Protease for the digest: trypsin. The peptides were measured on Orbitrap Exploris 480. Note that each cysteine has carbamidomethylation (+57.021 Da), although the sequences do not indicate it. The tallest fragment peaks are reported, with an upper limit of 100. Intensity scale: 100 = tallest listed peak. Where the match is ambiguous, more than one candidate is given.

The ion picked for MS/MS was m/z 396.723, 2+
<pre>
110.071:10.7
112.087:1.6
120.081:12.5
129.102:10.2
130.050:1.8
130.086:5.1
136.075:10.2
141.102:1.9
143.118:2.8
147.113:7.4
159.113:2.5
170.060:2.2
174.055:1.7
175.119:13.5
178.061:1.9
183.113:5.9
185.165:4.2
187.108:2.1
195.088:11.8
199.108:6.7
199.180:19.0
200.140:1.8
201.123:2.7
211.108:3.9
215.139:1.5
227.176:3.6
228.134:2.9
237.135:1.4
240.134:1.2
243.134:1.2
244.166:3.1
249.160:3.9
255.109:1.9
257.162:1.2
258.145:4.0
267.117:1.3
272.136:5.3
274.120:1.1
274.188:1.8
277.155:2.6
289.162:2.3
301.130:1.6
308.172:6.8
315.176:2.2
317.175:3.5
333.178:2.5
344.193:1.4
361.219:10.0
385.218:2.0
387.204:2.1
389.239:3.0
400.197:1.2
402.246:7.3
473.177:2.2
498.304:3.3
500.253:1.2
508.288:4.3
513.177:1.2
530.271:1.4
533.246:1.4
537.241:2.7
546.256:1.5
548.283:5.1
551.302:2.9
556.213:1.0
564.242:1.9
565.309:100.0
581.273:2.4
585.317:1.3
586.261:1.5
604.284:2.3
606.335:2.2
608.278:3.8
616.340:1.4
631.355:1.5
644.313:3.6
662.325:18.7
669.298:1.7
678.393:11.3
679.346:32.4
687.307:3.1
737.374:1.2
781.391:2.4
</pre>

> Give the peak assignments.
y1 +R at 175.119 | y2 +V at 274.188 | y3 +S at 361.219 | y4 +F at 508.288 | y5 +G at 565.309 | y6 +N at 679.346 | b2 +LN at 228.134 | y3-NH3 at 344.193 | y5-NH3 at 548.283 | y6-NH3 at 662.325 | b2-NH3 at 211.108 | a2 at 200.140 | a3 at 257.162 | int. SV-CO at 159.113 | int. SV at 187.108 | imm(R-NH3) at 112.087 | imm(F) at 120.081

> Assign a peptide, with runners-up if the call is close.
LNGFSVR, 0.99

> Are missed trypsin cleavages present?
The peptide contains none.

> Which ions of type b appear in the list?
b2.